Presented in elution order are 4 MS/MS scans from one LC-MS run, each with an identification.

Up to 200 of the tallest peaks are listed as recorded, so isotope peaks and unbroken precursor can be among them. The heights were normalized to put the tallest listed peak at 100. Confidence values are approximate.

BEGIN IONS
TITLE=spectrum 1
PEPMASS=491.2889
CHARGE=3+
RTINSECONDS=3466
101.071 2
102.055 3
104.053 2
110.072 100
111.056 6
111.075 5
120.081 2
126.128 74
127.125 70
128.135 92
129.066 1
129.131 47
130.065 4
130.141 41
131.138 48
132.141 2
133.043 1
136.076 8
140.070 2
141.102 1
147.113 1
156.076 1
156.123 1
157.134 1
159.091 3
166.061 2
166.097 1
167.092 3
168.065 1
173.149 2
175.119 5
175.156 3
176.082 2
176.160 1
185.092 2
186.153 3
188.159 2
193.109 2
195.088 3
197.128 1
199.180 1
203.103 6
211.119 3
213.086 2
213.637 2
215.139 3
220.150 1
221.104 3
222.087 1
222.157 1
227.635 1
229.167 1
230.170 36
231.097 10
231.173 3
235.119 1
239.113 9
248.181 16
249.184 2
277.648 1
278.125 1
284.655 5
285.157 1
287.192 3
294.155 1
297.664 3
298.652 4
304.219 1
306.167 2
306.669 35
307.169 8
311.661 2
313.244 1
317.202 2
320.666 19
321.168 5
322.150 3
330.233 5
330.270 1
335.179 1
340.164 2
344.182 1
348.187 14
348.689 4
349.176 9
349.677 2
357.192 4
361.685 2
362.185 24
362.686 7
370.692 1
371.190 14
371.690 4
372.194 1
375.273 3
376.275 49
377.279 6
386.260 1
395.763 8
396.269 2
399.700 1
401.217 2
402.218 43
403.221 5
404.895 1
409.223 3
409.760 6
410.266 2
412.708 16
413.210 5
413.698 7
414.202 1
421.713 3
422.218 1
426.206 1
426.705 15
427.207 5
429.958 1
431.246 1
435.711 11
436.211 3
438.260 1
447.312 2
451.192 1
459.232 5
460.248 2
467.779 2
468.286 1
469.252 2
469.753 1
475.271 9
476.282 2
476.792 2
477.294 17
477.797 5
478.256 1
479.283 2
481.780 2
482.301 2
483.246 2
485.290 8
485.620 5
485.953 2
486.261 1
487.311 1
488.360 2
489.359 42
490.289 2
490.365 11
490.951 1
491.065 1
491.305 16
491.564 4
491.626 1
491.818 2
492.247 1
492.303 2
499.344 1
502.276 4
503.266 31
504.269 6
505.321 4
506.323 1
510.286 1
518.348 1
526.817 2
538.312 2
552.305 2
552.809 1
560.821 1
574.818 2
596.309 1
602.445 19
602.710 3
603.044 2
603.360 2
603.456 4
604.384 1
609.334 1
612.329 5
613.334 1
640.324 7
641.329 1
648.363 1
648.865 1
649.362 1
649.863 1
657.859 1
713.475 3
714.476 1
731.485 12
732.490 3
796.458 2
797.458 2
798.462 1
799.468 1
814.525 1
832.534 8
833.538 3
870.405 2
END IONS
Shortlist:
1. (tmt)-GN(deam)THTEILK(tmt) (prob. 99%)
Modifications: a TMT 6/10/11-plex tag on the N-terminus, deamidation on N2 and a TMT 6/10/11-plex tag on K9 | Mass error: +0.1 ppm | Explained intensity: 70% | Organism: Bos taurus
Assignments: y(1) (376.275) | y(2) (489.359) | y(3) (602.445) | y(4) (731.485) | y(5) (832.534) | b(1) (287.192) | b(2) (402.218) | b(3) (503.266) | b(4) (640.324) | b(4)^2 (320.666) | b(5)^2 (371.190) | b(6)^2 (435.711) | y(4)-H2O (713.475) | y(5)-H2O (814.525) | y(6)-NH3^2 (476.792) | y(7)-H2O^2 (526.817) | b(4)-H2O^2 (311.661) | b(5)-H2O^2 (362.185) | b(6)-H2O^2 (426.705) | b(7)-H2O^2 (483.246) | a(3) (475.271) | a(4) (612.329) | precursor-H2O^3 (485.290) | internal-TE-CO (203.103) | internal-TH-CO (211.119) | internal-TE-H2O (213.086) | internal-TH-H2O (221.104) | internal-TE (231.097) | internal-TH (239.113) | internal-THT-H2O (322.150) | internal-THT (340.164) | internal-TEI (344.182) | imm. E (102.055) | imm. H (110.072) | whole tag (230.170) | tag reporter (126.128) | tag reporter (127.125) | tag reporter (128.135) | tag reporter (129.131) | tag reporter (130.141) | tag reporter (131.138) | imm. H M+1 (111.075) | tag reporter M+1 (132.141) | whole tag M+1 (231.173) | b(4)^2 M+1 (321.168) | b(5)-H2O^2 M+1 (362.686) | b(5)^2 M+1 (371.690) | b(5)^2 M+2 (372.194) | y(1) M+1 (377.279) | b(2) M+1 (403.221) | b(6)-H2O^2 M+1 (427.207) | b(6)^2 M+1 (436.211) | y(2) M+1 (490.365) | b(3) M+1 (504.269) | a(4) M+1 (613.334) | b(4) M+1 (641.329) | y(4)-H2O M+1 (714.476) | y(4) M+1 (732.490) | y(5) M+1 (833.538)

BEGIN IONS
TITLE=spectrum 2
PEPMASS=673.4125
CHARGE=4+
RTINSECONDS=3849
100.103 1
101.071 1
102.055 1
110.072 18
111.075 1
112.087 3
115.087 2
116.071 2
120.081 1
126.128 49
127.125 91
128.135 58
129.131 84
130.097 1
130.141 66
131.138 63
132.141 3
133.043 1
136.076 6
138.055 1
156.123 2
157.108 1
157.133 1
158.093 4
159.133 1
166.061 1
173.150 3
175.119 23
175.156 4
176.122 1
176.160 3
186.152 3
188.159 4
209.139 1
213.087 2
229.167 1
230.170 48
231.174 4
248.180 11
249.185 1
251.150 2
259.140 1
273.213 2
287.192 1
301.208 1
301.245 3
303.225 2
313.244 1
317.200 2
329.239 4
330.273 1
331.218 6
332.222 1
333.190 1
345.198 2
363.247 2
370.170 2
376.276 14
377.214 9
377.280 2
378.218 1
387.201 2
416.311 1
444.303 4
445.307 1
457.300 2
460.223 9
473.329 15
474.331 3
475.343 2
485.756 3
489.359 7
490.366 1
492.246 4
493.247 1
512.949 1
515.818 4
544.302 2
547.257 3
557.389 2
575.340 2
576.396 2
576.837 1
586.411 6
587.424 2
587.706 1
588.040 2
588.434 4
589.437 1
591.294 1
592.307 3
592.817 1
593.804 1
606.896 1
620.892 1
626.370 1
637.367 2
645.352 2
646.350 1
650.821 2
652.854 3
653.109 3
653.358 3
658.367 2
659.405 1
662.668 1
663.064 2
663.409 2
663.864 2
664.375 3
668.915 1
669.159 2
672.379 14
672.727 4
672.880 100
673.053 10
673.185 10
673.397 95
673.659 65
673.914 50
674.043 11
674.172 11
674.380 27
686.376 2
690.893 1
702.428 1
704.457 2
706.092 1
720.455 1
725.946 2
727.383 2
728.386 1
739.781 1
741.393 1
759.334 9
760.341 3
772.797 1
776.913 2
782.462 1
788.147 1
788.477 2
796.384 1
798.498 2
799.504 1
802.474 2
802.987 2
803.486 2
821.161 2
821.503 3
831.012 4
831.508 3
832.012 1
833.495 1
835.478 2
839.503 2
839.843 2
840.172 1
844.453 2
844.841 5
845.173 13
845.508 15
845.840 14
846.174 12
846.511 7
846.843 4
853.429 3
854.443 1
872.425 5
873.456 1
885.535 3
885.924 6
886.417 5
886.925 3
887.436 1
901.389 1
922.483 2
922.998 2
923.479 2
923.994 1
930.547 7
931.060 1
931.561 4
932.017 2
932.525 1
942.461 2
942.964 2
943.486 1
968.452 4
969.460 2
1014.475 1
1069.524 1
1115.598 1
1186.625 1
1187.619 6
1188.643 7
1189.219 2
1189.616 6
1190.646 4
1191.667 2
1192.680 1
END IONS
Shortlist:
1. (tmt)-VQTDK(tmt)PIYK(tmt)PEQTVK(tmt) (prob. 90%)
Modifications: a TMT 6/10/11-plex tag on the N-terminus, a TMT 6/10/11-plex tag on K5, a TMT 6/10/11-plex tag on K9 and a TMT 6/10/11-plex tag on K15 | Mass error: +0.7 ppm | Explained intensity: 39% | Organism: Bos taurus | Cleavage: one end was not made by the enzyme
Assignments: y(1) (376.276) | y(2) (475.343) | y(3) (576.396) | y(4) (704.457) | y(5) (833.495) | y(6) (930.547) | y(8)^2 (725.946) | y(10)^2 (831.012) | y(14)^3 (788.147) | b(1) (329.239) | b(2) (457.300) | b(5)^2 (515.818) | b(7)^2 (620.892) | b(8)^2 (702.428) | b(9)^3 (587.706) | b(11)^3 (663.064) | a(1) (301.245) | precursor-H2O^4 (668.915) | precursor-NH3^4 (669.159) | imm. Q (101.071) | imm. E (102.055) | imm. Y (136.076) | whole tag (230.170) | tag reporter (126.128) | tag reporter (127.125) | tag reporter (128.135) | tag reporter (129.131) | tag reporter (130.141) | tag reporter (131.138) | tag reporter M+1 (132.141) | whole tag M+1 (231.174) | y(1) M+1 (377.280) | b(9)^3 M+1 (588.040) | y(14)^3 M+1 (788.477) | y(10)^2 M+1 (831.508) | y(10)^2 M+2 (832.012)

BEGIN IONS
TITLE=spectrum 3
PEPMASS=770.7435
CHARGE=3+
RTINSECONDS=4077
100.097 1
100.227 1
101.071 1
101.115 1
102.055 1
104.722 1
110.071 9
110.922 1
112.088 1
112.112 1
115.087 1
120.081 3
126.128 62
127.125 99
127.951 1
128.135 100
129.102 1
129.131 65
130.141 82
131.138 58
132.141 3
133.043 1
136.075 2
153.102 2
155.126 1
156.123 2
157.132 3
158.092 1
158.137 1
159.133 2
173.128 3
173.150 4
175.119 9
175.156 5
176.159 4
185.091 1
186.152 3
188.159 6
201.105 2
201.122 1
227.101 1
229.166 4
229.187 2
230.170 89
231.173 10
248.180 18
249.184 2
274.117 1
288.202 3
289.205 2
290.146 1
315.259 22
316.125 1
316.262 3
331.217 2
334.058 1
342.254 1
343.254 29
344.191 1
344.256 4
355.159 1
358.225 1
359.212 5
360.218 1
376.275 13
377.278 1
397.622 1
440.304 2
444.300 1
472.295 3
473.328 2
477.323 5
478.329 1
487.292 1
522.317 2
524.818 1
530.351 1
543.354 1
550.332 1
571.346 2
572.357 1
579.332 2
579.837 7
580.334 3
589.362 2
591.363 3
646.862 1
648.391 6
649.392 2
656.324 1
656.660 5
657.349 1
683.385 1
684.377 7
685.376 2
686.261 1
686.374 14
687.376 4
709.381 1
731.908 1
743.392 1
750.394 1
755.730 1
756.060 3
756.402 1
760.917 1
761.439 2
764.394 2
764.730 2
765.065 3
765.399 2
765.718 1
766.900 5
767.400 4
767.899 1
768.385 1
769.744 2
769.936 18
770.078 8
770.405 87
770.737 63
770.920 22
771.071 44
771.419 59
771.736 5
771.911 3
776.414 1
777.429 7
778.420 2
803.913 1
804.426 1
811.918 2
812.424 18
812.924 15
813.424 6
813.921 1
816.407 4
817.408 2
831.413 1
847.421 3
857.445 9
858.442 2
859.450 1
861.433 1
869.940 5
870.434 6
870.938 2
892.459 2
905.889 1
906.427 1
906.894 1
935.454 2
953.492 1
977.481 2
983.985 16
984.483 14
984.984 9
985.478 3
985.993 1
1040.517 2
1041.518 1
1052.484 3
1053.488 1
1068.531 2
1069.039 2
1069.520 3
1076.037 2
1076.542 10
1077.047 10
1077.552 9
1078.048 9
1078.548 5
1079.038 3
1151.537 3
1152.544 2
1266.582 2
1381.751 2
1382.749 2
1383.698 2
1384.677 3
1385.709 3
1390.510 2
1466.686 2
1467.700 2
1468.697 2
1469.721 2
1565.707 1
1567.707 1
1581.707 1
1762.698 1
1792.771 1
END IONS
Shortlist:
1. (tmt)-LPMN(deam)K(tmt)DVC(cam)DEGNTK(tmt) picked at isotope +1 (prob. 90%)
Modifications: a TMT 6/10/11-plex tag on the N-terminus, deamidation on N4, a TMT 6/10/11-plex tag on K5, carbamidomethylation on C8 and a TMT 6/10/11-plex tag on K14 | Explained intensity: 72%
Assignments: y(1) (376.275) | y(2) (477.323) | y(3) (591.363) | y(4) (648.391) | y(5) (777.429) | y(6) (892.459) | y(7) (1052.484) | y(8) (1151.537) | y(9) (1266.582) | y(10)^2 (812.424) | y(11)^2 (869.940) | y(12)^2 (935.454) | y(13)^2 (983.985) | y(13)^3 (656.324) | b(1) (343.254) | b(2) (440.304) | b(3) (571.346) | b(4) (686.374) | b(5)^2 (522.317) | b(6)^2 (579.837) | b(8)^2 (709.381) | b(9)^2 (766.900) | b(10)^2 (831.413) | y(10)-NH3^2 (803.913) | y(11)-NH3^2 (861.433) | a(1) (315.259) | a(3) (543.354) | precursor-H2O^3 (764.394) | precursor^3 (770.405) | internal-K(tmt)DV (572.357) | internal-PMN(deam)K(tmt)D (816.407) | imm. E (102.055) | imm. C(cam) (133.043) | whole tag (230.170) | tag reporter (126.128) | tag reporter (127.125) | tag reporter (128.135) | tag reporter (129.131) | tag reporter (130.141) | tag reporter (131.138) | tag reporter M+1 (132.141) | whole tag M+1 (231.173) | a(1) M+1 (316.262) | b(1) M+1 (344.256) | y(1) M+1 (377.278) | y(2) M+1 (478.329) | b(6)^2 M+1 (580.334) | y(4) M+1 (649.392) | y(13)^3 M+1 (656.660) | b(4) M+1 (687.376) | precursor-H2O^3 M+1 (764.730) | precursor-H2O^3 M+2 (765.065) | precursor-H2O^3 M+3 (765.399) | b(9)^2 M+1 (767.400) | b(9)^2 M+2 (767.899) | precursor^3 M+1 (770.737) | precursor^3 M+2 (771.071) | y(10)^2 M+1 (812.924) | y(10)^2 M+2 (813.424) | y(10)^2 M+3 (813.921) | internal-PMN(deam)K(tmt)D M+1 (817.408) | y(11)^2 M+1 (870.434) | y(11)^2 M+2 (870.938) | y(13)^2 M+1 (984.483) | y(13)^2 M+2 (984.984) | y(13)^2 M+3 (985.478) | y(7) M+1 (1053.488) | y(8) M+1 (1152.544)

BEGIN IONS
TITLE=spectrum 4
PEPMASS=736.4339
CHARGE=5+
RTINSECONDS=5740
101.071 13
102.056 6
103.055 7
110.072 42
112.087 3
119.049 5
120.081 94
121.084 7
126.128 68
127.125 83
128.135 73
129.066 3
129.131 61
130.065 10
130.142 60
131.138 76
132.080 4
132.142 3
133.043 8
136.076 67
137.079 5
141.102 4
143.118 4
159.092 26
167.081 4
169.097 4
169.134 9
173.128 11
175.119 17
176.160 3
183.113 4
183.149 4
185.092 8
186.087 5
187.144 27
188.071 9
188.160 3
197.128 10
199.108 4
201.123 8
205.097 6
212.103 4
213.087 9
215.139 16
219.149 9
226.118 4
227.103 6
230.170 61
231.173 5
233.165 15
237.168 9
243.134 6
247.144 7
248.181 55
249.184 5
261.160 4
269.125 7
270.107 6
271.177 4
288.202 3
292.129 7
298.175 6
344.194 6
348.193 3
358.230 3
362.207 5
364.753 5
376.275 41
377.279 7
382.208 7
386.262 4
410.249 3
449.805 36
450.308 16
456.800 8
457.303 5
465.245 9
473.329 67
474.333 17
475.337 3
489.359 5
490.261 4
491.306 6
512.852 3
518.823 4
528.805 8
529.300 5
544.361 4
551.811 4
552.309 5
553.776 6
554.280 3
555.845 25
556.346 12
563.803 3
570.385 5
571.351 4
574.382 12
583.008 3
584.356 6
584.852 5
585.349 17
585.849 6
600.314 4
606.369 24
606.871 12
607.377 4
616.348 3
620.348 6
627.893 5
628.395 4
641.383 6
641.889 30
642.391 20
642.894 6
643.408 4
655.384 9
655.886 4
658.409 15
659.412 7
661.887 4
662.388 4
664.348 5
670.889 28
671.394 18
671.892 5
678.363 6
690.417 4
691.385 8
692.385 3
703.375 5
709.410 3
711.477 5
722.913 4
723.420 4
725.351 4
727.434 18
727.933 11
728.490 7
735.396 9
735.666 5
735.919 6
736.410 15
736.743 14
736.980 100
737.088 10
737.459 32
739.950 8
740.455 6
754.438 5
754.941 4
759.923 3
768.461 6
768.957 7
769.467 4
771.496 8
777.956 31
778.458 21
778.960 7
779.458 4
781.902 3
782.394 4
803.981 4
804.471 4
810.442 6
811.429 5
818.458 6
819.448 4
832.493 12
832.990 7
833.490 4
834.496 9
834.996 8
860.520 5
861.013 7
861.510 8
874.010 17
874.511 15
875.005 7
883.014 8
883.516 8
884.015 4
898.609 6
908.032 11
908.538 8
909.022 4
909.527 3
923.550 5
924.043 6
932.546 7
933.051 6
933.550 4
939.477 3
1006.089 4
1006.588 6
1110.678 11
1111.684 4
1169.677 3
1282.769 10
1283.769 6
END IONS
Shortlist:
1. VFTVDHK(tmt)LLPVGQTVFITIETPDGIPVK(tmt)R (prob. 99%)
Modifications: a TMT 6/10/11-plex tag on K7 and a TMT 6/10/11-plex tag on K28 | Mass error: +0.1 ppm | Explained intensity: 61% | Organism: Bos taurus
Assignments: y(1) (175.119) | y(4)^2 (364.753) | y(6) (898.609) | y(6)^2 (449.805) | y(8) (1110.678) | y(8)^2 (555.845) | y(9)^2 (606.369) | y(10)^2 (670.889) | y(11)^2 (727.434) | y(12)^2 (777.956) | y(13)^2 (834.496) | y(14)^2 (908.032) | b(2) (247.144) | b(3) (348.193) | b(7)^2 (528.805) | b(8) (1169.677) | b(8)^2 (585.349) | b(9) (1282.769) | b(9)^2 (641.889) | b(10)^2 (690.417) | b(11)^2 (739.950) | b(12)^2 (768.461) | b(13)^2 (832.493) | b(14)^2 (883.014) | b(15)^2 (932.546) | b(16)^2 (1006.089) | y(4)-NH3 (711.477) | y(10)-H2O^2 (661.887) | y(12)-H2O^2 (768.957) | b(14)-H2O^2 (874.010) | b(15)-H2O^2 (923.550) | a(2) (219.149) | internal-PV-CO (169.134) | internal-TV-CO (173.128) | internal-TV-H2O (183.113) | internal-PD-CO (185.092) | internal-GQ (186.087) | internal-IT-CO (187.144) | internal-PV (197.128) | internal-TP (199.108) | internal-TV (201.123) | internal-PD (213.087) | internal-IT (215.139) | internal-FI-CO (233.165) | internal-IE (243.134) | internal-FI (261.160) | internal-PDG (270.107) | internal-FIT-H2O (344.194) | internal-FIT (362.207) | internal-PVGQ (382.208) | imm. Q (101.071) | imm. E (102.056) | imm. H (110.072) | imm. R-NH3 (112.087) | imm. F (120.081) | whole tag (230.170) | tag reporter (126.128) | tag reporter (127.125) | tag reporter (128.135) | tag reporter (129.131) | tag reporter (130.142) | tag reporter (131.138) | imm. F M+1 (121.084) | tag reporter M+1 (132.142) | whole tag M+1 (231.173) | y(6)^2 M+1 (450.308) | y(8)^2 M+1 (556.346) | b(8)^2 M+1 (585.849) | y(9)^2 M+1 (606.871) | y(9)^2 M+2 (607.377) | b(9)^2 M+1 (642.391) | b(9)^2 M+2 (642.894) | y(10)-H2O^2 M+1 (662.388) | y(10)^2 M+1 (671.394) | y(10)^2 M+2 (671.892) | y(11)^2 M+1 (727.933) | b(11)^2 M+1 (740.455) | y(12)^2 M+1 (778.458) | y(12)^2 M+2 (778.960) | y(12)^2 M+3 (779.458) | b(13)^2 M+1 (832.990) | b(13)^2 M+2 (833.490) | y(13)^2 M+1 (834.996) | b(14)-H2O^2 M+1 (874.511) | b(14)-H2O^2 M+2 (875.005) | b(14)^2 M+1 (883.516) | b(14)^2 M+2 (884.015) | y(14)^2 M+1 (908.538) | b(15)^2 M+1 (933.051) | b(15)^2 M+2 (933.550) | b(16)^2 M+1 (1006.588) | y(8) M+1 (1111.684) | b(9) M+1 (1283.769)

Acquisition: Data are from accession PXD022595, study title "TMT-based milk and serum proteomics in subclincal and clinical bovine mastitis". The material is from Bos taurus. Experimental condition: material: serum. Proteins were proteolysed with trypsin. Instrument = Q Exactive.